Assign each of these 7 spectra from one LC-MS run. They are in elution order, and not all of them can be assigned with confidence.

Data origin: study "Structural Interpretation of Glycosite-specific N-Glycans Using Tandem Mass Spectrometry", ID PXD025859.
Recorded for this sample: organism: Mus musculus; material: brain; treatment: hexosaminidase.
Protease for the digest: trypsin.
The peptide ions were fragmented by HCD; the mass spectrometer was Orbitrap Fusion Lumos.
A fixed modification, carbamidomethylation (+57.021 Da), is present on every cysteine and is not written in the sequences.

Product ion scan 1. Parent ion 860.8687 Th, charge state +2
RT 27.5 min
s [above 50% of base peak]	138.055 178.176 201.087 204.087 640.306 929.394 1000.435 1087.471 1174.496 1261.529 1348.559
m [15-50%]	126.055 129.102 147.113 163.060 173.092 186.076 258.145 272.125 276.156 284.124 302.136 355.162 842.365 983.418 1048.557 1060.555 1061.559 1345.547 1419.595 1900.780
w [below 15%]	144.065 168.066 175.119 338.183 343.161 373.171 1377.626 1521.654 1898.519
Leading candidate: AETASSSSASSDSSQYR (confidence 99%)
Marked peaks: a2+ 173.092 | y1+ 175.119 | b2+ 201.087 | b3-H2O+ 284.124 | b3+ 302.136 | y2+ 338.183 | b4-H2O+ 355.162 | b4+ 373.171 | y5+ 640.306 | y7+ 842.365 | y8+ 929.394 | y9+ 1000.435 | y10+ 1087.471 | y11+ 1174.496 | y12+ 1261.529 | y13+ 1348.559 | y14+ 1419.595

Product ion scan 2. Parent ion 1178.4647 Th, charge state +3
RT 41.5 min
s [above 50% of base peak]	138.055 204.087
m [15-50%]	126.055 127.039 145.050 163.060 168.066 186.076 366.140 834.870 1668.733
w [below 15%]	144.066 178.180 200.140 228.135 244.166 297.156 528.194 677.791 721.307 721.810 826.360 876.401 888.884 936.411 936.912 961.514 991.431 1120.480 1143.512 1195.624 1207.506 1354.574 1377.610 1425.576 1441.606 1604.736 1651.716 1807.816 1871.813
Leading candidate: EDCIM[Oxidation]MLRTGMWNDAPCDNENDNWICEK (confidence 30%); else EDCIMM[Oxidation]LRTGMWNDAPCDNENDNWICEK (confidence 20%); else EDCIMMLRTGM[Oxidation]WNDAPCDNENDNWICEK (confidence 10%)
Marked peaks for the leading candidate: b11++ 677.791 | y9+ 1207.506 | b11+ 1354.574

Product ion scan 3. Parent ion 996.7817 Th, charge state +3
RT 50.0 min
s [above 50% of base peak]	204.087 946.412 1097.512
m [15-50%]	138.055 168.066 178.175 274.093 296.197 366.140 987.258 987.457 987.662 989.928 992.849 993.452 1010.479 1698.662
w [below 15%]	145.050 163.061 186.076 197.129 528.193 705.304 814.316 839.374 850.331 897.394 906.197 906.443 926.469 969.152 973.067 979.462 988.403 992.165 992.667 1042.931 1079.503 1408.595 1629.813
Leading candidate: HEATSEEILSPPSDSGGPDGSVTSSEGSSGK (confidence 55%)
Marked peaks: y9+ 839.374 | b8+ 897.394 | y21++ 946.412 | y22++ 989.928 | b9+ 1010.479 | b10-H2O+ 1079.503 | b10+ 1097.512

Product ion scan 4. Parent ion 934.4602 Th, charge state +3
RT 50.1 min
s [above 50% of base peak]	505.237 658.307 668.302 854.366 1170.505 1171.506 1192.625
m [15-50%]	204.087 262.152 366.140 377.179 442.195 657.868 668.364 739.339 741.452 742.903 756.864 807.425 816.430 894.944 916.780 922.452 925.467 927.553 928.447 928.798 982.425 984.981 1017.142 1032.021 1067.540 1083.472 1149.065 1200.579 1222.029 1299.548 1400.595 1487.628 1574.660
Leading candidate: TTSKPLISVTAQSSTESTQDAYQDSR (confidence 99%)
Marked peaks: y2+ 262.152 | y3+ 377.179 | y4+ 505.237 | b13++ 657.868 | y5+ 668.302 | y6+ 739.339 | b7+ 741.452 | b15-H2O++ 742.903 | b16-H2O++ 807.425 | b16++ 816.430 | y7+ 854.366 | b9+ 927.553 | precursor-H2O+++ 928.447 | y8+ 982.425 | b20++ 1032.021 | b21++ 1067.540 | y9+ 1083.472 | b22++ 1149.065 | y10+ 1170.505 | y10+ iso1 1171.506 | y11+ 1299.548 | y12+ 1400.595 | y13+ 1487.628 | y14+ 1574.660

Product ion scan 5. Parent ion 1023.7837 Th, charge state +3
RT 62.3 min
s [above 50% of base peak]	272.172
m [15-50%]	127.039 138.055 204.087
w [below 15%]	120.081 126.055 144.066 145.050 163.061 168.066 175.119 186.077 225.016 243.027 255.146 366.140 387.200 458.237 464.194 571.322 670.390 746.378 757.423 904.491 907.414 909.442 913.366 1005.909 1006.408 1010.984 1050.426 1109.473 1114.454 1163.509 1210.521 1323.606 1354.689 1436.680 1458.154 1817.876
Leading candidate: YGSGQQCCYTAAGTQLLTSDSTSGSTPDR (confidence 80%); else YGSGQQCCYTAAGTQLLTSDSTSGSTDPR (confidence 10%)
Marked peaks for the leading candidate: y1+ 175.119 | y3+ 387.200 | y9+ 907.414 | y11+ 1109.473 | y12+ 1210.521 | y13+ 1323.606 | y14+ 1436.680

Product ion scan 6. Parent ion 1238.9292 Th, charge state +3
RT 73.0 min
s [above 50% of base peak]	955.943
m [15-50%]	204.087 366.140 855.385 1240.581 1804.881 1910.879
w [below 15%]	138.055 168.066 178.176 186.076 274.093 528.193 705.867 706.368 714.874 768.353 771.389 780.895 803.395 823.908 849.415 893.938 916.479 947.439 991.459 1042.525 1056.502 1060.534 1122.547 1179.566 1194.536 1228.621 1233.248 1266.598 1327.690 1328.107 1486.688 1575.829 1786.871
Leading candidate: VPTNYEVIGSPAVTMSSAPPETGYSGPAVSGSYEQGK (confidence 90%)
Marked peaks: y7+ 768.353 | b7+ 803.395 | y8+ 855.385 | b8+ 916.479 | y19++ 955.943 | y20++ 991.459 | b10-H2O+ 1042.525 | b10+ 1060.534 | y11+ 1122.547 | y12+ 1179.566 | y24++ 1194.536 | b12+ 1228.621 | precursor-NH3+++ 1233.248 | y13+ 1266.598 | b13+ 1327.690 | y27++ 1328.107 | y15+ 1486.688 | b18-H2O+ 1786.871 | b18+ 1804.881 | y19+ 1910.879

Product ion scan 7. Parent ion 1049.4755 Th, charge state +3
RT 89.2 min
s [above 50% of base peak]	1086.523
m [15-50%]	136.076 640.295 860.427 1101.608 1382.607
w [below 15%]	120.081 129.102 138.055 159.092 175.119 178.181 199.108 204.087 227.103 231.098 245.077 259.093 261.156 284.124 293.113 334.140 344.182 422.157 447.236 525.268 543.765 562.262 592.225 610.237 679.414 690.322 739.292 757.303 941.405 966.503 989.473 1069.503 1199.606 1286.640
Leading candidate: STYEEFVEGTGSLDEDTSLPEGLQDWNK (confidence 90%)
Marked peaks: imm F 120.081 | y1-H2O+ 129.102 | imm Y 136.076 | imm W 159.092 | int. PE-CO 199.108 | int. PE 227.103 | int. EE-CO 231.098 | int. DE 245.077 | int. EE 259.093 | y2+ 261.156 | int. PEG 284.124 | int. YE 293.113 | b3-H2O+ 334.140 | int. YEE 422.157 | y3+ 447.236 | int. PEGLQ 525.268 | y9++ 543.765 | y4+ 562.262 | b5-H2O+ 592.225 | b5+ 610.237 | int. PEGLQD 640.295 | y5+ 690.322 | b6-H2O+ 739.292 | b6+ 757.303 | y7+ 860.427 | y8+ 989.473 | y9-NH3+ 1069.503 | y9+ 1086.523 | y10+ 1199.606 | y11+ 1286.640 | b13-H2O+ 1382.607